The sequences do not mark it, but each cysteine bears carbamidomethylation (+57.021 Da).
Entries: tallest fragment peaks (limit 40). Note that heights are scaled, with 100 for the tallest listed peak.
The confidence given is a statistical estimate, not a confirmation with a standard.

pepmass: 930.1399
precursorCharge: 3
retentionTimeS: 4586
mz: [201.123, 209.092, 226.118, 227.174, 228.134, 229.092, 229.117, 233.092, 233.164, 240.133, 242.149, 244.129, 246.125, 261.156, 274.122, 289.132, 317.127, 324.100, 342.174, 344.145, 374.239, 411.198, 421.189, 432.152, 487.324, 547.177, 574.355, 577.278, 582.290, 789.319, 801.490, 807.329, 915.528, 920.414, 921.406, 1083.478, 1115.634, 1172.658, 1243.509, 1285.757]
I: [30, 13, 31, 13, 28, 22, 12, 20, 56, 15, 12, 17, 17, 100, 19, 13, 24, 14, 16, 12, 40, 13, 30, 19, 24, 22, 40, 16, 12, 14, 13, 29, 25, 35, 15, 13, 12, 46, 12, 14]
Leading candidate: LFCGVDDIYCLFLGSLNNLSLLNK
Conf.: firm
Other contenders: none found
Molecular formula: C126H198N30O37S2 | Matched intensity: 82% | Backbone bonds with an ion: 15 of 23 | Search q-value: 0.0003 | Measured neutral mass: 2787.398 Da
Peak labels:
ion	m/z
int. SL	201.123
int. LL	227.174
int. LN	228.134
int. NN	229.092
int. DI	229.117
a2	233.164
y2-NH3	244.129
int. CL-CO	246.125
b2	261.156
int. CL	274.122
int. CGV	317.127
int. YC	324.100
int. LNN	342.174
int. DDI	344.145
y3	374.239
b3	421.189
int. CGVD	432.152
y4	487.324
y5	574.355
b5	577.278
b7-H2O	789.319
y7	801.490
b7	807.329
y8	915.528
b8	920.414
b9	1083.478
y10	1115.634
y11	1172.658
b10	1243.509
y12	1285.757

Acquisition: The sample was digested using trypsin. Fragment ions were generated by HCD.